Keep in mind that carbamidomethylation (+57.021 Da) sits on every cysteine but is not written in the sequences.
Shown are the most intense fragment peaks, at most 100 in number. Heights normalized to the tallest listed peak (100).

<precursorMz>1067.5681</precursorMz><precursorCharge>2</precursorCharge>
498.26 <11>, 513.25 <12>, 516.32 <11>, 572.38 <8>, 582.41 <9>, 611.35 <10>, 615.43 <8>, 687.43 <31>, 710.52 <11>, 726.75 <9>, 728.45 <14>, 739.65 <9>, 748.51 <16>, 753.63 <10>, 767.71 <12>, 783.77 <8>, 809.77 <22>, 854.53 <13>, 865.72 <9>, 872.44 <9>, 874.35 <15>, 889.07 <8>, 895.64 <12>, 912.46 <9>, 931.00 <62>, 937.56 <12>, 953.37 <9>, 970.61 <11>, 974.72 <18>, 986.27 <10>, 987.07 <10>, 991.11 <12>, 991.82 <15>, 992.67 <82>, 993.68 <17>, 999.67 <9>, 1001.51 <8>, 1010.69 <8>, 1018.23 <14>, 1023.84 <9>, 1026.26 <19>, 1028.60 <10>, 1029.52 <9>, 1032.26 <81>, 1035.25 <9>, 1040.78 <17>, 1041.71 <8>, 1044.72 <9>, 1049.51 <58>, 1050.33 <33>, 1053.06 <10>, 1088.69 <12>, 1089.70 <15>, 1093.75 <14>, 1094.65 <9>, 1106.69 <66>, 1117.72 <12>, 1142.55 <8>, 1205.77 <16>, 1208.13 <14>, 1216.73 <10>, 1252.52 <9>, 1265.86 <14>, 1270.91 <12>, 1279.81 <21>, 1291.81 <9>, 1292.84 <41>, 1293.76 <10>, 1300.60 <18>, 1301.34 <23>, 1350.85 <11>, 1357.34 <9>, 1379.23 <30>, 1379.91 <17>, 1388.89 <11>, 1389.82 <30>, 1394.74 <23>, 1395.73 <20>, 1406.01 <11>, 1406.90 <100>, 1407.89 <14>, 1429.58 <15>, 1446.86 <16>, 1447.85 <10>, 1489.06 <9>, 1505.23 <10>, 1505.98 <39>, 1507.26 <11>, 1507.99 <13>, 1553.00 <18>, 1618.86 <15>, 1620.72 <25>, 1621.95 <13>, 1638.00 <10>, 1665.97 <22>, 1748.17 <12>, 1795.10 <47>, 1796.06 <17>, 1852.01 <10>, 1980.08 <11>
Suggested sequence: SGEIELVNSVNPFR(+10)IEGQK(+8)
P(correct): 0.99
Alternatives: none
Elemental formula: C80[13C]12H150N20[15N]6O31
Calculated monoisotopic mass: 2133.1185 Da
Matched intensity: 45%
Bond coverage: 16 of 18
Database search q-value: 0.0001
From protein: Threonine synthase (thrC, A0A0H3KG89)
Position in protein: 147-165
Protein's organism: Staphylococcus aureus
Measured neutral mass: 2133.122 Da
Residues whose order the peaks leave open: S1-E3
Fragment assignments: 1406.90 (y12), 992.67 (y8), 1106.69 (y9), 931.00 (y16++), 1795.10 (b16), 1292.84 (y11), 1505.98 (y13), 1389.82 (y12-NH3), 1665.97 (b15), 974.72 (y8-H2O), 1553.00 (b14), 1796.06 (b16 M+1), 993.68 (y8 M+1), 1205.77 (y10), 748.51 (y6), 1089.70 (y9-NH3), 1407.89 (y12 M+1), 728.45 (b7), 1748.17 (y15), 1088.69 (y9-H2O), 895.64 (y7), 1388.89 (y12-H2O), 710.52 (b7-H2O), 1980.08 (b18), 516.32 (b5), 498.26 (b5-H2O), 1852.01 (b17), 753.63 (y13++), 611.35 (b6-H2O), 1638.00 (a15), 1293.76 (y11 M+1), 1028.60 (b10), 582.41 (y5), 1010.69 (b10-H2O)

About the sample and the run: This sample is of Staphylococcus aureus subsp. aureus str. Newman origin. Proteins were cut into peptides with trypsin. Note that fragmentation was by CID. Expect fragment mass errors of up to 0.5 m/z.